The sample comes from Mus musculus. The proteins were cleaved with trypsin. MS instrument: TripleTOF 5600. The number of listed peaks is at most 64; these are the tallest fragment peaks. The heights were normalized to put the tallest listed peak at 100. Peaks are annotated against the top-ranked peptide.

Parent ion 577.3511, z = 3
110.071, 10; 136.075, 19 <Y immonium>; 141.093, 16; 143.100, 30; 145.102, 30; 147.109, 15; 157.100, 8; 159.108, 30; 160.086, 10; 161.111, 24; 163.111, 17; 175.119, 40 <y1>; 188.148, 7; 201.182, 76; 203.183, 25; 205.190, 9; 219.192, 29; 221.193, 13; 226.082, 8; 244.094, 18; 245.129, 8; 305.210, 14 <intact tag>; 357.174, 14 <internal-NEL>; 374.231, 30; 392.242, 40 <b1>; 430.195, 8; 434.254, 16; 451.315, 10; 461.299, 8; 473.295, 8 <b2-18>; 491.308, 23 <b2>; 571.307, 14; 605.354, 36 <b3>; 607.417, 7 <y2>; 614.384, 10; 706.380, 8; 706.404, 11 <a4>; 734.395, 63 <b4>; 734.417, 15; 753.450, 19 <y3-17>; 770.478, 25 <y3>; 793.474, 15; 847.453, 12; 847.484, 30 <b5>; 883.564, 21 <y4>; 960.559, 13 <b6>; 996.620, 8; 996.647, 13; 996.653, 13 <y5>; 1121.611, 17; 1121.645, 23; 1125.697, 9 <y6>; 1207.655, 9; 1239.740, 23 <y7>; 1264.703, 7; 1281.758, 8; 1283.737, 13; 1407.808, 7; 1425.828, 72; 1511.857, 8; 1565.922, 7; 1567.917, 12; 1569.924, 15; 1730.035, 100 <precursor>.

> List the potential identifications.
[iTRAQ8plex]-SVNELIYK[iTRAQ8plex]R
Confidence: 0.99

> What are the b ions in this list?
b1, b2, b3, b4, b5 and b6.

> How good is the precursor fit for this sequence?
The error is -1.9 ppm, given a calculated m/z of 577.3522.